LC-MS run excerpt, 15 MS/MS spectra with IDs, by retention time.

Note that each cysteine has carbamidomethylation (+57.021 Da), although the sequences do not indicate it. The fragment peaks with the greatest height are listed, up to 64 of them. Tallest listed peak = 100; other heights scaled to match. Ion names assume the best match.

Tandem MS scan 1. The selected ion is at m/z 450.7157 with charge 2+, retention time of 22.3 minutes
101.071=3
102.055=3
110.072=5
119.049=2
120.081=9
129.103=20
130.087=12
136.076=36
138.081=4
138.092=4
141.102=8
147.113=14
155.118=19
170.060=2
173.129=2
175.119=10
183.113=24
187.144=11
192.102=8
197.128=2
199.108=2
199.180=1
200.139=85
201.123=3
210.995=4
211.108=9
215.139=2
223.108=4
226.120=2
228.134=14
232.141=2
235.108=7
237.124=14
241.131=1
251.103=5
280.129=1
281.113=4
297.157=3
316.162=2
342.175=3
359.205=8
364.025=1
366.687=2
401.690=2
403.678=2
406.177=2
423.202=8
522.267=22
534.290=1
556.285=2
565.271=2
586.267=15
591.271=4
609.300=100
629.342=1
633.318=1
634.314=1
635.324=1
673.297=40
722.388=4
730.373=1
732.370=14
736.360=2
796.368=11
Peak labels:
- 175.12: y(1)
- 423.20: y(3)
- 586.27: y(4)
- 673.30: y(5)
- 228.13: b(2)
- 359.21: y(3)-CH4SO
- 406.18: y(3)-NH3
- 522.27: y(4)-CH4SO
- 609.30: y(5)-CH4SO
- 722.39: y(6)-CH4SO
- 211.11: b(2)-NH3
- 297.16: b(3)-H2O
- 200.14: a(2)
- 136.08: Y immonium
Leading candidate: NLSYTM(ox)R, fairly confident, 95%

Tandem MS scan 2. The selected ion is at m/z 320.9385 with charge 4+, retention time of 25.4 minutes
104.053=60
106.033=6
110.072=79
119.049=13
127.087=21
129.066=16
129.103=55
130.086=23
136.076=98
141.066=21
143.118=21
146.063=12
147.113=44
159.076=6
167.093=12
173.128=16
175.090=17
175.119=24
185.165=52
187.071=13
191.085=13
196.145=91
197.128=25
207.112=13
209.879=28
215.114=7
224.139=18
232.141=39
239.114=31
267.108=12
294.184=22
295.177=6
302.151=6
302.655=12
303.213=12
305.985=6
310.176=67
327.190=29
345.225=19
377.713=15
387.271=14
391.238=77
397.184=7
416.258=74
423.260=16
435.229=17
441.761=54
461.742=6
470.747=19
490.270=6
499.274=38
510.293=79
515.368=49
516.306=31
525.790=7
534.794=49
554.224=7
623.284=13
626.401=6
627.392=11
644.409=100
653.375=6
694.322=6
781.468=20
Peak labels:
- 147.11: y(1)
- 303.21: y(2)
- 515.37: y(4)
- 644.41: y(5)
- 781.47: y(6)
- 391.24: y(6) 2+
- 441.76: y(7) 2+
- 499.27: y(8) 2+
- 534.79: y(9) 2+
- 129.10: y(1)-H2O
- 130.09: y(1)-NH3
- 626.40: y(5)-H2O
- 490.27: y(8)-H2O 2+
- 525.79: y(9)-H2O 2+
- 185.17: a(2)
- 110.07: H immonium
Leading candidate: IVADTHEVLRK, confident, 99%

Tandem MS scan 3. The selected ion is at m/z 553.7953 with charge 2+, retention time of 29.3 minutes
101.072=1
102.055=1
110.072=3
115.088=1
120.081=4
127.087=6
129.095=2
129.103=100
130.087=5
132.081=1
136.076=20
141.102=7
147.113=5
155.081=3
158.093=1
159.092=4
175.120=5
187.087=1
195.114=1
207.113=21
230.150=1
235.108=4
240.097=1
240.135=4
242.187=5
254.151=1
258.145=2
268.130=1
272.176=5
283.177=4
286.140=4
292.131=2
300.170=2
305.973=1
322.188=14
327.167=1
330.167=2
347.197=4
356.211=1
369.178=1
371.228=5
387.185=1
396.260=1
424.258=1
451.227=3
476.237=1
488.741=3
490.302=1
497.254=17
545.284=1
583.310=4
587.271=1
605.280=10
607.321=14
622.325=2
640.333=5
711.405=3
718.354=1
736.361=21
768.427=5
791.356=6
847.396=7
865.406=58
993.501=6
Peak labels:
- 175.12: y(1)
- 322.19: y(2)
- 451.23: y(3)
- 607.32: y(5)
- 736.36: y(6)
- 865.41: y(7)
- 993.50: y(8)
- 497.25: y(8) 2+
- 242.19: b(2)
- 371.23: b(3)
- 158.09: y(1)-NH3
- 718.35: y(6)-H2O
- 847.40: y(7)-H2O
- 488.74: y(8)-NH3 2+
- 545.28: precursor-NH3 2+
- 268.13: int(EGV-H2O)
- 286.14: int(EGV)
- 369.18: int(KEE-H2O)
- 387.19: int(KEE)
- 102.06: E immonium
- 120.08: F immonium
Leading candidate: IKEEGVEFR, confident, 99%

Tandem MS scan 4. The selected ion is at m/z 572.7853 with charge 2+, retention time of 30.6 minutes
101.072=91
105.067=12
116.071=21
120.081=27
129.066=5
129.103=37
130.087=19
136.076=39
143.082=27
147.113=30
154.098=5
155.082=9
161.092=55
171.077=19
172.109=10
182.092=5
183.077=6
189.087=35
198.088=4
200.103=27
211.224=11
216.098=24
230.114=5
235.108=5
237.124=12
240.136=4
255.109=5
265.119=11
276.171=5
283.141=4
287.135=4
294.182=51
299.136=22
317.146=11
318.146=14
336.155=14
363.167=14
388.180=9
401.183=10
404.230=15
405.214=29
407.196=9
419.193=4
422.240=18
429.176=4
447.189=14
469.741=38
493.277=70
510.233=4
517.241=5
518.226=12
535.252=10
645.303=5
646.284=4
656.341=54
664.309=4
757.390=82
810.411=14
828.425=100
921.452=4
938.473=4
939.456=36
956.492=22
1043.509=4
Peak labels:
- 147.11: y(1)
- 294.18: y(2)
- 422.24: y(3)
- 493.28: y(4)
- 656.34: y(5)
- 757.39: y(6)
- 828.43: y(7)
- 956.49: y(8)
- 1043.51: y(9)
- 189.09: b(2)
- 317.15: b(3)
- 388.18: b(4)
- 129.10: y(1)-H2O
- 130.09: y(1)-NH3
- 276.17: y(2)-H2O
- 404.23: y(3)-H2O
- 405.21: y(3)-NH3
- 810.41: y(7)-H2O
- 938.47: y(8)-H2O
- 939.46: y(8)-NH3
- 469.74: y(8)-H2O 2+
- 171.08: b(2)-H2O
- 299.14: b(3)-H2O
- 161.09: a(2)
- 172.11: int(QA-CO)
- 198.09: int(SQ-H2O)
- 200.10: int(QA)
- 216.10: int(SQ)
- 235.11: int(YA)
- 237.12: int(TY-CO)
- 265.12: int(TY)
- 287.14: int(SQA)
- 318.15: int(ATY-H2O)
- 336.16: int(ATY)
- 363.17: int(YAQ)
- 407.20: int(ATYA)
- 510.23: int(YAQF)
- 101.07: Q immonium
- 120.08: F immonium
- 136.08: Y immonium
Leading candidate: TSQATYAQFK, confident, 99%

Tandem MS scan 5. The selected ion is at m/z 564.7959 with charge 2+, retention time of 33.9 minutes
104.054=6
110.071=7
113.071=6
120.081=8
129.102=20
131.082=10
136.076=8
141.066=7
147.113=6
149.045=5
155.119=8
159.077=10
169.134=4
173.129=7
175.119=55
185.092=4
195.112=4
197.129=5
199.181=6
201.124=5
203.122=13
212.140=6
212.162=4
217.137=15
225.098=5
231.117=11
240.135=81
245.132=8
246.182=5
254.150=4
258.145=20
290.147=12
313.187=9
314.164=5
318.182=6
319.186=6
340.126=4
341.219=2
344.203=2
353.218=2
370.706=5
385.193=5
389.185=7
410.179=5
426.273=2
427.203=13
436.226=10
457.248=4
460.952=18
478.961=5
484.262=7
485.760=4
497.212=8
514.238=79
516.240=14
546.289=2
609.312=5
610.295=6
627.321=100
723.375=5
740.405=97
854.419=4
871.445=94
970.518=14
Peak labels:
- 175.12: y(1)
- 290.15: y(2)
- 427.20: y(3)
- 514.24: y(4)
- 627.32: y(5)
- 314.16: y(5) 2+
- 740.41: y(6)
- 370.71: y(6) 2+
- 871.45: y(7)
- 436.23: y(7) 2+
- 970.52: y(8)
- 485.76: y(8) 2+
- 159.08: b(2)
- 258.15: b(3)
- 389.19: b(4)
- 410.18: y(3)-NH3
- 497.21: y(4)-NH3
- 609.31: y(5)-H2O
- 610.30: y(5)-NH3
- 723.38: y(6)-NH3
- 854.42: y(7)-NH3
- 141.07: b(2)-H2O
- 240.14: b(3)-H2O
- 484.26: b(5)-H2O
- 131.08: a(2)
- 173.13: int(TV-CO)
- 201.12: int(TV)
- 203.12: int(VM-CO)
- 217.14: int(ML-CO)
- 225.10: int(SH)
- 231.12: int(VM)
- 245.13: int(ML)
- 340.13: int(SHD)
- 344.20: int(VML)
- 104.05: M immonium
- 110.07: H immonium
Leading candidate: GTVMLISHDR, confident, 99%

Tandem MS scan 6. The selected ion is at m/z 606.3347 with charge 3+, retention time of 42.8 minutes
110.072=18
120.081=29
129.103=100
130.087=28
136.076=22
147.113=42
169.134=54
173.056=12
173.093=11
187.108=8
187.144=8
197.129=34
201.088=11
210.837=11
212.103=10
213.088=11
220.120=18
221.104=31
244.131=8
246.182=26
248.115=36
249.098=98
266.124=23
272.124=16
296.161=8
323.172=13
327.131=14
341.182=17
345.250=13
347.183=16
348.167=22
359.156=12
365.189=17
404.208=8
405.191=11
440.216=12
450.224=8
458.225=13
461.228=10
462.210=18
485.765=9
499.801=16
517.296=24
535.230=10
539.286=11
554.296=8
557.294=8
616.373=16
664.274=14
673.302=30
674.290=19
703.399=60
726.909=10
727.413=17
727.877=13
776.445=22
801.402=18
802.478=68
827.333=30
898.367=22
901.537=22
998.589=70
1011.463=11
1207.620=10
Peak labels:
- 147.11: y(1)
- 246.18: y(2)
- 345.25: y(3)
- 517.30: y(5)
- 616.37: y(6)
- 703.40: y(7)
- 802.48: y(8)
- 901.54: y(9)
- 998.59: y(10)
- 499.80: y(10) 2+
- 726.91: y(15) 2+
- 776.45: y(16) 2+
- 266.12: b(2)
- 365.19: b(3)
- 129.10: y(1)-H2O
- 130.09: y(1)-NH3
- 248.12: b(2)-H2O
- 249.10: b(2)-NH3
- 347.18: b(3)-H2O
- 348.17: b(3)-NH3
- 404.21: b(4)-H2O
- 405.19: b(4)-NH3
- 461.23: b(5)-H2O
- 462.21: b(5)-NH3
- 673.30: b(7)-H2O
- 674.29: b(7)-NH3
- 801.40: b(8)-H2O
- 450.22: b(9)-NH3 2+
- 727.88: b(15)-H2O 2+
- 169.13: int(PV-CO)
- 173.06: int(GD)
- 187.11: int(VS)
- 197.13: int(PV)
- 212.10: int(GGP)
- 213.09: int(PD)
- 244.13: int(DK)
- 272.12: int(VGD)
- 327.13: int(GGPD)
- 341.18: int(PDK)
- 359.16: int(SVGD)
- 110.07: H immonium
- 727.41: y(15) 2+ 13C
Leading candidate: QHVGGPDKPVVSVGDVVK, confident, 99%

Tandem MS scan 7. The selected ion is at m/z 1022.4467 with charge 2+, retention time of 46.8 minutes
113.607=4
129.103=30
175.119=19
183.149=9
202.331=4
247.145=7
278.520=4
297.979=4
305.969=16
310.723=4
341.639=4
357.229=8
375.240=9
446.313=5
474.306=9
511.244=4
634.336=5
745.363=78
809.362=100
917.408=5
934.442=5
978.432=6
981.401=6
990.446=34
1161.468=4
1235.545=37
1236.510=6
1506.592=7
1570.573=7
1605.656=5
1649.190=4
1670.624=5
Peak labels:
- 175.12: y(1)
- 809.36: y(7)
- 981.40: y(9)
- 1570.57: y(14)
- 375.24: b(3)
- 474.31: b(4)
- 634.34: b(5)
- 934.44: b(8)
- 1235.55: b(11)
- 745.36: y(7)-CH4SO
- 1506.59: y(14)-CH4SO
- 1605.66: y(15)-CH4SO
- 357.23: b(3)-H2O
- 917.41: b(8)-NH3
- 446.31: a(4)
- 990.45: precursor-CH4SO 2+
- 247.15: int(FV)
Leading candidate: KFVVCNADEGDPGAFM(ox)DR, fairly confident, 90%

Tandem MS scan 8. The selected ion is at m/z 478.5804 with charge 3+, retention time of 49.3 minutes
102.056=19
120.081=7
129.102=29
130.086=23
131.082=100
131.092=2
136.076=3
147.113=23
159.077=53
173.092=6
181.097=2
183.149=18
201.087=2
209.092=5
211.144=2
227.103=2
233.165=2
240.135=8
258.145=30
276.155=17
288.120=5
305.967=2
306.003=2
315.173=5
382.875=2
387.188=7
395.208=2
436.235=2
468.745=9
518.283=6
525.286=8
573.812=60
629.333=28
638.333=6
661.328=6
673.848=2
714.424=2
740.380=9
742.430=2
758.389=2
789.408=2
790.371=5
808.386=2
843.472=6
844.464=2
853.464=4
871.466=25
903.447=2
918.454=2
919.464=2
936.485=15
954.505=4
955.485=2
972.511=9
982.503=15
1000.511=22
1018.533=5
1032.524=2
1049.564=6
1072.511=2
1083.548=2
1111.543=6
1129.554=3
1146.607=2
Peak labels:
- 147.11: y(1)
- 276.16: y(2)
- 518.28: y(4)
- 789.41: y(6)
- 395.21: y(6) 2+
- 936.49: y(7)
- 468.75: y(7) 2+
- 1049.56: y(8)
- 525.29: y(8) 2+
- 1146.61: y(9)
- 573.81: y(9) 2+
- 382.88: y(9) 3+
- 638.33: y(10) 2+
- 673.85: y(11) 2+
- 159.08: b(2)
- 288.12: b(3)
- 129.10: y(1)-H2O
- 130.09: y(1)-NH3
- 258.15: y(2)-H2O
- 387.19: y(3)-H2O
- 629.33: y(10)-H2O 2+
- 131.08: a(2)
- 173.09: int(AE-CO)
- 183.15: int(PI-CO)
- 201.09: int(AE)
- 209.09: int(EP-H2O)
- 211.14: int(PI)
- 227.10: int(EP)
- 742.43: int(PIFRDI)
- 102.06: E immonium
- 120.08: F immonium
- 131.09: y(1)-NH3 13C
Leading candidate: SAEPIFRDIEEK, confident, 99%

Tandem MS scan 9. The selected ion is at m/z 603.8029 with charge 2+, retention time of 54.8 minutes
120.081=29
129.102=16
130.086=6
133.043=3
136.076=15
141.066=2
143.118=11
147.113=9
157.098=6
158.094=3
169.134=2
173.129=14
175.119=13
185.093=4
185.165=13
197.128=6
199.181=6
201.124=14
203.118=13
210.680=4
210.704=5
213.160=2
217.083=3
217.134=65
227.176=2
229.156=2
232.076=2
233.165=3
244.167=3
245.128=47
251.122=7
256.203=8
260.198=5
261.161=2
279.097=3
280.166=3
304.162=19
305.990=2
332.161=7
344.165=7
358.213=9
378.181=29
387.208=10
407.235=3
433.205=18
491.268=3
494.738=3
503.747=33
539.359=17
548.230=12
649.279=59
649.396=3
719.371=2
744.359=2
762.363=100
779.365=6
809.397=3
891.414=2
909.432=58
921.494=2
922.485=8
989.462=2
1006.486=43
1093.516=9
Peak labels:
- 175.12: y(1)
- 304.16: y(2)
- 433.21: y(3)
- 548.23: y(4)
- 649.28: y(5)
- 762.36: y(6)
- 909.43: y(7)
- 1006.49: y(8)
- 503.75: y(8) 2+
- 1093.52: y(9)
- 201.12: b(2)
- 158.09: y(1)-NH3
- 744.36: y(6)-H2O
- 891.41: y(7)-H2O
- 989.46: y(8)-NH3
- 494.74: y(8)-H2O 2+
- 280.17: b(3)-H2O
- 173.13: a(2)
- 157.10: int(SP-CO)
- 185.09: int(SP)
- 217.08: int(TD)
- 217.13: int(PF-CO)
- 233.17: int(FL-CO)
- 245.13: int(PF)
- 261.16: int(FL)
- 332.16: int(SPF)
- 358.21: int(PFL)
- 120.08: F immonium
Leading candidate: ISPFLTDEER, confident, 99%

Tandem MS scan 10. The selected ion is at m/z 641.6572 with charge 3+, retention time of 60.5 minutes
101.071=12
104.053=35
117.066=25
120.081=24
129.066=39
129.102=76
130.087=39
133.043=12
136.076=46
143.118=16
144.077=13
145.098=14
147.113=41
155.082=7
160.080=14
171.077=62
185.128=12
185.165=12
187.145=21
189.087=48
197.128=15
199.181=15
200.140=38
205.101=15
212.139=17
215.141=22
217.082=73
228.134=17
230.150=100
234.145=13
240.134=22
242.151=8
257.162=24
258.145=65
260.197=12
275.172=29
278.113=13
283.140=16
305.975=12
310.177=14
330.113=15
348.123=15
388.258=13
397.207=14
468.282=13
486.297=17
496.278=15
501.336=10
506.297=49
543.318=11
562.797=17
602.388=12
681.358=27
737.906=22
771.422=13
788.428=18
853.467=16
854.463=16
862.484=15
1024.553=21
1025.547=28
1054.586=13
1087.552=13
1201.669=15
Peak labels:
- 147.11: y(1)
- 275.17: y(2)
- 388.26: y(3)
- 501.34: y(4)
- 602.39: y(5)
- 1201.67: y(10)
- 681.36: y(11) 2+
- 737.91: y(12) 2+
- 788.43: y(13) 2+
- 217.08: b(2)
- 348.12: b(3)
- 129.10: y(1)-H2O
- 130.09: y(1)-NH3
- 257.16: y(2)-H2O
- 258.15: y(2)-NH3
- 330.11: b(3)-H2O
- 189.09: a(2)
- 101.07: Q immonium
- 104.05: M immonium
- 133.04: C(cam) immonium
Leading candidate: TDMTLCENDKLTLIQK, confident, 99%

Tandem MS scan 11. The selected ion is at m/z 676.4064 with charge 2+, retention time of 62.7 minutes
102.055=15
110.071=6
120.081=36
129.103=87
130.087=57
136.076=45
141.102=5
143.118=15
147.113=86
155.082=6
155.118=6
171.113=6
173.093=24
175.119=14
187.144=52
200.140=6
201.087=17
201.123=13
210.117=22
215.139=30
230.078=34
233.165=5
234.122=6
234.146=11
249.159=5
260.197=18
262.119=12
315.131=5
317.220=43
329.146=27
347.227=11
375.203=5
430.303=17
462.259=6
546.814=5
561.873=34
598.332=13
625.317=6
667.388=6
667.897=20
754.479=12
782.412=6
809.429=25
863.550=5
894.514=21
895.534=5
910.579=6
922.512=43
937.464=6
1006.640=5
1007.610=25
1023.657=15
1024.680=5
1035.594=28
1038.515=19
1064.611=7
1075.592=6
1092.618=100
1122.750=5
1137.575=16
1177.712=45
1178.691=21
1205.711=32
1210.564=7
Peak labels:
- 147.11: y(1)
- 260.20: y(2)
- 317.22: y(3)
- 430.30: y(4)
- 754.48: y(7)
- 910.58: y(8)
- 561.87: y(10) 2+
- 230.08: b(2)
- 329.15: b(3)
- 598.33: b(5)
- 809.43: b(7)
- 922.51: b(8)
- 1035.59: b(9)
- 1092.62: b(10)
- 546.81: b(10) 2+
- 1205.71: b(11)
- 129.10: y(1)-H2O
- 130.09: y(1)-NH3
- 1006.64: y(9)-NH3
- 1075.59: b(10)-NH3
- 894.51: a(8)
- 1177.71: a(11)
- 667.90: precursor-NH3 2+
- 143.12: int(LG-CO)
- 171.11: int(LG)
Leading candidate: NDVIRPNILGIK, confident, 99%

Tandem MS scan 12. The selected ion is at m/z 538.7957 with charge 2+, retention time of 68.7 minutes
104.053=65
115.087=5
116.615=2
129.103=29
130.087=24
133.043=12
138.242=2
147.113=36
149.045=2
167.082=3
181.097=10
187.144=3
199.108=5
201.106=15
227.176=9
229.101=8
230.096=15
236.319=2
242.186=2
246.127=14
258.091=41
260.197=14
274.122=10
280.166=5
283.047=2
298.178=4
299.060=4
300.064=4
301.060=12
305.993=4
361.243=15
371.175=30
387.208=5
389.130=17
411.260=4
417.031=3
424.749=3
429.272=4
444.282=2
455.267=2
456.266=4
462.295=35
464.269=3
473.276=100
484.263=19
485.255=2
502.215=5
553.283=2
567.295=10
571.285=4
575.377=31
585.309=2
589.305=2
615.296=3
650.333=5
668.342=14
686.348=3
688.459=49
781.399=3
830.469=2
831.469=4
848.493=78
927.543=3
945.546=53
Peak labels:
- 147.11: y(1)
- 260.20: y(2)
- 361.24: y(3)
- 462.30: y(4)
- 575.38: y(5)
- 688.46: y(6)
- 848.49: y(7)
- 424.75: y(7) 2+
- 945.55: y(8)
- 473.28: y(8) 2+
- 229.10: b(2)
- 389.13: b(3)
- 502.22: b(4)
- 615.30: b(5)
- 129.10: y(1)-H2O
- 130.09: y(1)-NH3
- 242.19: y(2)-H2O
- 444.28: y(4)-H2O
- 831.47: y(7)-NH3
- 927.54: y(8)-H2O
- 464.27: y(8)-H2O 2+
- 201.11: a(2)
- 227.18: int(LI)
- 230.10: int(PC-CO)
- 246.13: int(CL-CO)
- 258.09: int(PC)
- 274.12: int(CL)
- 371.18: int(PCL)
- 387.21: int(CLI)
- 429.27: int(LITT)
- 585.31: int(PCLIT)
- 104.05: M immonium
- 133.04: C(cam) immonium
Leading candidate: MPCLITTLK, confident, 99%

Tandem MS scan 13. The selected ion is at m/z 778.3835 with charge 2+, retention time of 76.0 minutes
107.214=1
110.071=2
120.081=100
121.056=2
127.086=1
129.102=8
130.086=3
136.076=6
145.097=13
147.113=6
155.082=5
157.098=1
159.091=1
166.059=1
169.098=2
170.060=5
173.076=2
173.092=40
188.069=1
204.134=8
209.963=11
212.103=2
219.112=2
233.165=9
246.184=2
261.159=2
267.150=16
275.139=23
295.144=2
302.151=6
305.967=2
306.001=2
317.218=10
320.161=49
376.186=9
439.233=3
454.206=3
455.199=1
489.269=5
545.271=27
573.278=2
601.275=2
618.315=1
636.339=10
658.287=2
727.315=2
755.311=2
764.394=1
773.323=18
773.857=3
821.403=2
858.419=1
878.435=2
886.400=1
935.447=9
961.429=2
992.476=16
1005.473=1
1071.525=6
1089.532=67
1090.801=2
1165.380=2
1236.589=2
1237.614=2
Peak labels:
- 147.11: y(1)
- 204.13: y(2)
- 317.22: y(3)
- 489.27: y(5)
- 636.34: y(6)
- 764.39: y(7)
- 878.44: y(9)
- 935.45: y(10)
- 992.48: y(11)
- 1089.53: y(12)
- 545.27: y(12) 2+
- 1236.59: y(13)
- 173.09: b(2)
- 320.16: b(3)
- 129.10: y(1)-H2O
- 130.09: y(1)-NH3
- 1071.53: y(12)-H2O
- 155.08: b(2)-H2O
- 302.15: b(3)-H2O
- 145.10: a(2)
- 212.10: int(PGG)
- 219.11: int(AF)
- 267.15: int(FF-CO)
- 295.14: int(FF)
- 454.21: int(PGGGGQ)
- 120.08: F immonium
Leading candidate: TAFFPGGGGQFGDLGK, confident, 99%

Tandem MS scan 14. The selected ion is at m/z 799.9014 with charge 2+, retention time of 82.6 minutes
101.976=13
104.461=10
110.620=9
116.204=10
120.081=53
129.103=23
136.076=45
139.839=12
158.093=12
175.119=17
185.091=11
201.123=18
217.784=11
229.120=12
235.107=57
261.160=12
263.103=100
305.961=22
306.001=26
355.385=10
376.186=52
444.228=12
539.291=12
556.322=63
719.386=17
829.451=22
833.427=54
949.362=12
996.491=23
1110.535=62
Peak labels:
- 175.12: y(1)
- 556.32: y(5)
- 719.39: y(6)
- 833.43: y(7)
- 996.49: y(8)
- 1110.54: y(9)
- 263.10: b(2)
- 376.19: b(3)
- 158.09: y(1)-NH3
- 539.29: y(5)-NH3
- 235.11: a(2)
- 261.16: int(FL)
- 120.08: F immonium
- 136.08: Y immonium
Leading candidate: DFLLNYNYPGNIR, confident, 99%

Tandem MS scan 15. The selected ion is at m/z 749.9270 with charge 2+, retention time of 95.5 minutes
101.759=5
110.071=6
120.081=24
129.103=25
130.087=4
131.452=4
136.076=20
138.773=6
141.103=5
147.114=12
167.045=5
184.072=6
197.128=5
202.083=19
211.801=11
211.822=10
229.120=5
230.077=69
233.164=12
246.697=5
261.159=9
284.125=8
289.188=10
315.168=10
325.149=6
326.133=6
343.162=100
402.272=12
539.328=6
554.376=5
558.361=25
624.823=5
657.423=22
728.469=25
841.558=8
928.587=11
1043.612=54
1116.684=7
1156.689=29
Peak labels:
- 147.11: y(1)
- 289.19: y(3)
- 402.27: y(4)
- 558.36: y(6)
- 657.42: y(7)
- 728.47: y(8)
- 841.56: y(9)
- 928.59: y(10)
- 1043.61: y(11)
- 1156.69: y(12)
- 230.08: b(2)
- 343.16: b(3)
- 129.10: y(1)-H2O
- 130.09: y(1)-NH3
- 325.15: b(3)-H2O
- 326.13: b(3)-NH3
- 202.08: a(2)
- 315.17: a(3)
- 229.12: int(DL)
Leading candidate: NDLIDSLAVGVLAAK, confident, 99%

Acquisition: Organism: Clostridioides difficile 630. The sample: strain: 630; material: spores; extract: total spore proteins, urea 8 M. Enzyme used for proteolysis: trypsin. The peptide ions were fragmented by HCD; the mass spectrometer was Q Exactive HF.